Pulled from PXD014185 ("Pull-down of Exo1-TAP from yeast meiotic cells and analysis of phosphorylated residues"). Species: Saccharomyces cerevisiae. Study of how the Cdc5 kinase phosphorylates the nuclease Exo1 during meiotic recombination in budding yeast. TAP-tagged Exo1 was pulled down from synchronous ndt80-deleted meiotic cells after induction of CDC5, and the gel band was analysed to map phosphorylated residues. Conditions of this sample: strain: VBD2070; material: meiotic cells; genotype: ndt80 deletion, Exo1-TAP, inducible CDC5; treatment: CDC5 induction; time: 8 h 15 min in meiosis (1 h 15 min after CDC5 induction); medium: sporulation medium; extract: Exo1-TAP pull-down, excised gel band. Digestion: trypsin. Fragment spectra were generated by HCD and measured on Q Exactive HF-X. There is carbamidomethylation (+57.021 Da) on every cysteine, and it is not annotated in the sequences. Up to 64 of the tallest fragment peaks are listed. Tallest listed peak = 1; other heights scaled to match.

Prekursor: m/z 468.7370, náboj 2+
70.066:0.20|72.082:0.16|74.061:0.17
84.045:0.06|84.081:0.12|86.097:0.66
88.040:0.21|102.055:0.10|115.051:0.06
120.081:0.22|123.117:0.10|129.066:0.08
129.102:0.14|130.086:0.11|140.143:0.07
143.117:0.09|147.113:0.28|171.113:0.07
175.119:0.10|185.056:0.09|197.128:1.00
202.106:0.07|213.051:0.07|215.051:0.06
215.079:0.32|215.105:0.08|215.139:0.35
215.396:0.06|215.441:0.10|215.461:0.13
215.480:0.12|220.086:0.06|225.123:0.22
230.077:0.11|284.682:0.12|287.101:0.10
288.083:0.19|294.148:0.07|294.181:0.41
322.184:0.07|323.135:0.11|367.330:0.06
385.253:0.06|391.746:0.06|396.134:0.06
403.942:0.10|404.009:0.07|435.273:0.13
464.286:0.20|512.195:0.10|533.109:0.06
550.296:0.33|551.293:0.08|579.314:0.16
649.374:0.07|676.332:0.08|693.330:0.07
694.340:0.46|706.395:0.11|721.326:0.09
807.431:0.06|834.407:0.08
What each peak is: 147.11 -> y1 +K, 294.18 -> y2 +F, 464.29 -> y4 +GL, 579.31 -> y5 +D, 694.34 -> y6 +D, 807.43 -> y7 +L, 129.10 -> y1-H2O, 130.09 -> y1-NH3, 676.33 -> y6-H2O, 225.12 -> b2-H2O, 512.20 -> b5-H2O, 102.06 -> a1, 215.14 -> a2, 288.08 -> internal DDG, 84.05 -> imm. E-H2O, 84.08 -> imm. K-NH3, 86.10 -> imm. L/I, 88.04 -> imm. D, 120.08 -> imm. F
Proposed peptide: ELDDGLFK
Probability: 99%
Other candidates: -
Modified residues: none | Monoisotopic mass: 935.4600 Da | Error: -0.6 ppm | Intensity explained: 44% | Bonds covered: 6 of 7 | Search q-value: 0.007 | Source protein: Peroxisomal hydratase-dehydrogenase-epimerase (FOX2, Q02207) | Residues: 618-625 | Taxon: Saccharomyces cerevisiae | Residues whose order the peaks leave open: G5-L6